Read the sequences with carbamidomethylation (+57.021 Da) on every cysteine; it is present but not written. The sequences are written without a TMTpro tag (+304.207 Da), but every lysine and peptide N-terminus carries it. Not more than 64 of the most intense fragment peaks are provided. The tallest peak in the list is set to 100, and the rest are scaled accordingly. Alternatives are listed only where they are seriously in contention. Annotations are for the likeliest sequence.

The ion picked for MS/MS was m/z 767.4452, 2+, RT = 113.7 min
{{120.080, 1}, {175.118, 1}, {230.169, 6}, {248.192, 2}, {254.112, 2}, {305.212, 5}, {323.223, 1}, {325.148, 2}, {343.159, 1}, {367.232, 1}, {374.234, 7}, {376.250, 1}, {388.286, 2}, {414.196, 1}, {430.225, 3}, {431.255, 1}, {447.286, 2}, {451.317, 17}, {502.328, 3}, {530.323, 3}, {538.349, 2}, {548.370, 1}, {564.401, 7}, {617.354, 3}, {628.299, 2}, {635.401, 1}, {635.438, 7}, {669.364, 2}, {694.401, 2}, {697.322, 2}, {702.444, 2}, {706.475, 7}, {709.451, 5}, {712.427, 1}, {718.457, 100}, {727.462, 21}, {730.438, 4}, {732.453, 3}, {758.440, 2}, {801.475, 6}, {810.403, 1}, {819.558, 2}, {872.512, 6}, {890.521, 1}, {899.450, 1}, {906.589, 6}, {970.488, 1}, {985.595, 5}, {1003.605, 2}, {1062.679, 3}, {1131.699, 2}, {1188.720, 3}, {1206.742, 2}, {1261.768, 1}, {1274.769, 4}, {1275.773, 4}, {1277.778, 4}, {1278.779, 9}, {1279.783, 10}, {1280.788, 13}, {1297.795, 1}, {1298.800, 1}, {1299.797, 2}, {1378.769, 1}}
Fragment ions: 718.457 [p-H3PO4^2+] | 451.317 [y(1)] | 635.438 [y(3)] | 706.475 [y(4)] | 564.401 [y(2)] | 801.475 [b(6)-H3PO4] | 906.589 [y(6)] | 872.512 [b(7)-H3PO4] | 305.212 [cleaved tag] | 985.595 [b(8)-H3PO4] | 730.438 [b(5)-H3PO4] | 530.323 [b(3)-H3PO4] | 1062.679 [y(8)] | 617.354 [b(4)-H3PO4] | 819.558 [y(5)] | 758.440 [p-H2O^2+] | 628.299 [b(3)] | 697.322 [b(4)-H2O] | 431.255 [b(2)-H3PO4] | 810.403 [b(5)-H2O] | 970.488 [b(7)] | 899.450 [b(6)]
Possible sequences:
1) S(ph)GVSLAALK (almost certain)
Formula: C53[13C]14H119N12[15N]4O21P; Precursor error: -4.3 ppm; Measured neutral mass: 1532.876 Da

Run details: Experimental condition: fraction: 6. Enzyme used for proteolysis: trypsin. The data were collected using HCD fragmentation.